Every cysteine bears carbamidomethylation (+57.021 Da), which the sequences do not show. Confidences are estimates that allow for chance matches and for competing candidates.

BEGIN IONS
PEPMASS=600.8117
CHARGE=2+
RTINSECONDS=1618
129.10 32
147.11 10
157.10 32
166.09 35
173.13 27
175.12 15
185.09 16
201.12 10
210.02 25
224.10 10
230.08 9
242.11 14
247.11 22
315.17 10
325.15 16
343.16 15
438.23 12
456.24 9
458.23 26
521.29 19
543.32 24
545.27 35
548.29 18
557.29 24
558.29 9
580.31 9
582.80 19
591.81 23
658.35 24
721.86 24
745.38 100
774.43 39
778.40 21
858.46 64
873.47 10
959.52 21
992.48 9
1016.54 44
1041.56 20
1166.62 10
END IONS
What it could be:
#1 SPGTLSLSPGER, firm
Modified residues: none; Elemental formula: C50H85N15O19; Precursor mass error: -4.8 ppm; Share of listed intensity explained: 62%; Cleavage: one end was not made by the enzyme; Residues the ladder does not order: P9-E11
Fragment assignments: a2+ at 157.10; int LS-CO at 173.13; y1+ at 175.12; b2+ at 185.09; int LS at 201.12; b3-H2O+ at 224.10; b3+ at 242.11; a4+ at 315.17; b4-H2O+ at 325.15; b4+ at 343.16; b5-H2O+ at 438.23; b5+ at 456.24; y4+ at 458.23; y5+ at 545.27; y11-H2O++ at 548.29; y11++ at 557.29; precursor-H2O++ at 591.81; y6+ at 658.35; y7+ at 745.38; y8+ at 858.46; y9+ at 959.52; y10+ at 1016.54

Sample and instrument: The origin of the sample is Homo sapiens. Experimental condition: material: colon biopsy tissue; clinical group: severe ulcerative colitis; treatment: none (no infliximab history). Protein cleavage by trypsin. The peptide ions were fragmented by HCD; the mass spectrometer was Orbitrap Exploris 480.